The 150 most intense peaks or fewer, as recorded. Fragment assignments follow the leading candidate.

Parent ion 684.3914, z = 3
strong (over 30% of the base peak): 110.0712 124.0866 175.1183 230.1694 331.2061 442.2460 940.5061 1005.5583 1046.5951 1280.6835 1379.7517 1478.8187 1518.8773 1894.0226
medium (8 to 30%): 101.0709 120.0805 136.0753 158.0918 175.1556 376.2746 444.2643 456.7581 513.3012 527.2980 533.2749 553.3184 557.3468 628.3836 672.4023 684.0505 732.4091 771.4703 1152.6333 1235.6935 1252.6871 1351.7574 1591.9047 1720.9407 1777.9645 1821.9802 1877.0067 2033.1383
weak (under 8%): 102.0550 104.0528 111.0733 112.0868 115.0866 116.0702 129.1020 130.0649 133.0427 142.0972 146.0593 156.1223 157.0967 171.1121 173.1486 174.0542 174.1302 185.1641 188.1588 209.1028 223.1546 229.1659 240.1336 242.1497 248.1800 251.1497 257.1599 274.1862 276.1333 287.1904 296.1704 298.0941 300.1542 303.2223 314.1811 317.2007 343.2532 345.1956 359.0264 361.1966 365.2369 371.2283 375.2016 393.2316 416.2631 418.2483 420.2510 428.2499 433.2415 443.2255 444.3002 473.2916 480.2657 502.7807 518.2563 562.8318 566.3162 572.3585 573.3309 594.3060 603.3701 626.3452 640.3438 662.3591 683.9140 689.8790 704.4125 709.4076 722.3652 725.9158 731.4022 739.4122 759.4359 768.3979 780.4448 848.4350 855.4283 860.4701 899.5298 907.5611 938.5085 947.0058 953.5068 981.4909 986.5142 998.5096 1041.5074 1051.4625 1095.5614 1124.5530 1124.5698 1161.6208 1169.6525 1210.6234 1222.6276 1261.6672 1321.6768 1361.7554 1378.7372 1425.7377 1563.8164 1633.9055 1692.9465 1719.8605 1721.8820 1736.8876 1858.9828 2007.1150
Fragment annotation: y1 at 175.1183, y2 at 274.1862, y3 at 331.2061, y5 at 573.3309, y6 at 672.4023, y7 at 771.4703, y8 at 899.5298, y9 at 1046.5951, y10 at 1161.6208, y11 at 1518.8773, y12 at 1633.9055, b2 at 418.2483, b3 at 533.2749, b5 at 1005.5583, b6 at 1152.6333, b7 at 1280.6835, b8 at 1379.7517, b9 at 1478.8187, b10 at 1591.9047, b11 at 1720.9407, b12 at 1777.9645, y1-NH3 at 158.0918, y2-NH3 at 257.1599, y3-NH3 at 314.1811, y4-NH3 at 443.2255, b9-NH3++ at 731.4022, a1 at 303.2223, a7 at 1252.6871, a8 at 1351.7574, a11 at 1692.9465, internal GV-CO at 129.1020, internal GV at 157.0967, internal FQ at 276.1333, internal IEG at 300.1542, internal FQV at 375.2016, internal DK[+229.1629] at 473.2916, immonium Q at 101.0709, immonium E at 102.0550, immonium R-NH3 at 112.0868, immonium F at 120.0805, intact tag at 230.1694
Assignment: [+229.1629]-TSDK[+229.1629]DFQVVIEGVR, 99%
Chemical formula: C85[13C]8H153N21[15N]2O28
Calculated monoisotopic mass: 2050.1464 Da
Precursor error: +2.9 ppm
Explained intensity: 44%
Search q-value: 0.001
Species: Nematostella vectensis
Measured neutral mass: 2050.152 Da
Residues whose order the peaks leave open: T1-S2

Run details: Taxonomy: Nematostella vectensis. Experimental condition: material: decellularized mesoglea (extracellular matrix). Digestion: trypsin. What were the spectra measured on? Q Exactive.